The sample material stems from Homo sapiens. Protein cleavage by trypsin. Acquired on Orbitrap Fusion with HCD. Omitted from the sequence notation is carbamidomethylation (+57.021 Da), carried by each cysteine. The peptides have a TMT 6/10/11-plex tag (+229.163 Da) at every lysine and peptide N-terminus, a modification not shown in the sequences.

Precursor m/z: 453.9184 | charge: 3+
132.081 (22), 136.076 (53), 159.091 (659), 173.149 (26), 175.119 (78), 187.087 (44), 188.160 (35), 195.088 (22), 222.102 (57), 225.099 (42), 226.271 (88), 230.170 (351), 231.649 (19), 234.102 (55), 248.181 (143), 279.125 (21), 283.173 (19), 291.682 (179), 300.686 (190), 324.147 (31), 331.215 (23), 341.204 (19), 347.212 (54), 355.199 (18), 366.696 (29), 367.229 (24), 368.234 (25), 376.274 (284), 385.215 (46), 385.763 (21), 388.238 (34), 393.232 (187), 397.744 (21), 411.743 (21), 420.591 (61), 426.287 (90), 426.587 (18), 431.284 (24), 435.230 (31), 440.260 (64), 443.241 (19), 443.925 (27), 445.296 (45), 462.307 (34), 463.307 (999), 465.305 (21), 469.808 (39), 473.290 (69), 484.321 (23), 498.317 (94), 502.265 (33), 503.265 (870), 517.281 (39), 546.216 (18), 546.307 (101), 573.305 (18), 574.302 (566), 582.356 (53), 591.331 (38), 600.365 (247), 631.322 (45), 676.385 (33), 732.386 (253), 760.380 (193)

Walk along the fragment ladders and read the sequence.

Converting the precursor at m/z 453.9184 (3+) to neutral mass gives 1358.733 Da.

y ions: C-terminus first, starting mass water plus a proton (19.018):
y1 376.274: +357.256 = K(+229.16)
y2 463.307: +87.033 = S
y3 600.365: +137.058 = H
Difference between MH+ and the last y ion: 759.38 = unidentified residues

Reading from the N-terminal end, the b series starts at a proton (1.007):
b1 331.215: +330.208 = T with the terminal +229.16
b2 388.238: +57.023 = G
b3 503.265: +115.027 = possibly D
b4 574.302: +71.037 = A
b5 760.380: +186.078 = W
How far from the last b ion to MH+ minus water? 581.35 = unidentified residues

These singly charged ions give only part of the sequence: TG(115.027 Da)AWHSK.

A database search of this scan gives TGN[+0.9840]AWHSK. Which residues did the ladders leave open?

Gap 115.027 -> N[+0.9840] (115.027)
Total: 1358.735 Da calculated, 1358.733 Da from the precursor.

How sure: 0.99
Peak annotations: imm(W) (159.091); int(HS) (225.099); whole tag (230.170); y3-H2O++ (291.682); y3++ (300.686); int(WH) (324.147); b1 (331.215); y1 (376.274); y4-NH3++ (385.215); b2 (388.238); y2-H2O (445.296); y2 (463.307); b3 (503.265); a4 (546.307); b4 (574.302); y3-H2O (582.356); y3 (600.365); a5 (732.386); b5 (760.380)